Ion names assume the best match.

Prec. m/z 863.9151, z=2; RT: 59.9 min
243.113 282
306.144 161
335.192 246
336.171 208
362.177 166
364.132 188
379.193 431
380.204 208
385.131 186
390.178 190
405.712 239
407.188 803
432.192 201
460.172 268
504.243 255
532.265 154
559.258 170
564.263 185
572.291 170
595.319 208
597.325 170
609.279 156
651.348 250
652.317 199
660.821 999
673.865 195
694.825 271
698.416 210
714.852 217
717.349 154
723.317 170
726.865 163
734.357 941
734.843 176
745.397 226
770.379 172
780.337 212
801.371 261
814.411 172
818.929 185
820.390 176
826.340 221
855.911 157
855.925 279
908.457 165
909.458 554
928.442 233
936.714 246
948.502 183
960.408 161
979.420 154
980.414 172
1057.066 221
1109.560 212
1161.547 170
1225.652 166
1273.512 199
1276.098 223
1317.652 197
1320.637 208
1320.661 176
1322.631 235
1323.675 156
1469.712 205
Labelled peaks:
660.821,y11^2
734.357,y12^2
407.188,b4
379.193,a4
801.371,b8-H2O
504.243,b5
745.397,y6
652.317,y11-NH3^2
1320.661,y11
908.457,y7
306.144,int SAF
Peptide call: TSAFPDSLYEC(cam)LPVK (50%); alternatively something else (50%)

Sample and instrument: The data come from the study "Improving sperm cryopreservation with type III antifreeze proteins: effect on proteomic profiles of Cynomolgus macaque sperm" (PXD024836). Recorded for this sample: organism: Macaca fascicularis; material: sperm. Protease used: trypsin. Measurements were performed with timsTOF Pro as the instrument.